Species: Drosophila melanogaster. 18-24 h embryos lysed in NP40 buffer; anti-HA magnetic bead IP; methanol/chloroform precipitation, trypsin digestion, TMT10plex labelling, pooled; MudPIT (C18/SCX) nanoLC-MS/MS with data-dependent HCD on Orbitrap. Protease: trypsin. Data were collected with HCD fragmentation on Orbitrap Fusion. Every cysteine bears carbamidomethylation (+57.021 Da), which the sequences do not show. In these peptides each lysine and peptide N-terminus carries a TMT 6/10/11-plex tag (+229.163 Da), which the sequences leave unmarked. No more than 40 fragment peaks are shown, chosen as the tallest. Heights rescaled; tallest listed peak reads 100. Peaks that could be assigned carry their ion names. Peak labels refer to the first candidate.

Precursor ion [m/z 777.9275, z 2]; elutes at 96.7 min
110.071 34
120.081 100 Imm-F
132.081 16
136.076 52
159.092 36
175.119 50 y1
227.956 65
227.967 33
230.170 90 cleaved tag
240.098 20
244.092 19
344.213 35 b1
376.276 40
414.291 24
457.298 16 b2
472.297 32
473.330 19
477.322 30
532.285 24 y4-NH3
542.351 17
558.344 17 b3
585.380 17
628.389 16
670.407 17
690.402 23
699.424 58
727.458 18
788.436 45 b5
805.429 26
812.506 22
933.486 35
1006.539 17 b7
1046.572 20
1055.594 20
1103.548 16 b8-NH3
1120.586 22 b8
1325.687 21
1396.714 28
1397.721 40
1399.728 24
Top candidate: NLTETFANLFR
Posterior probability: 0.99
PTMs: only the fixed ones
Elemental formula: C68[13C]4H112N17[15N]O20
Monoisotopic mass: 1553.8405 Da
Error: -0.0 ppm
Source protein: Insulator su(Hw) mRNA adaptor, isoform B (Isha, A8DYK5)
Position in protein: 91-101
Species: Drosophila melanogaster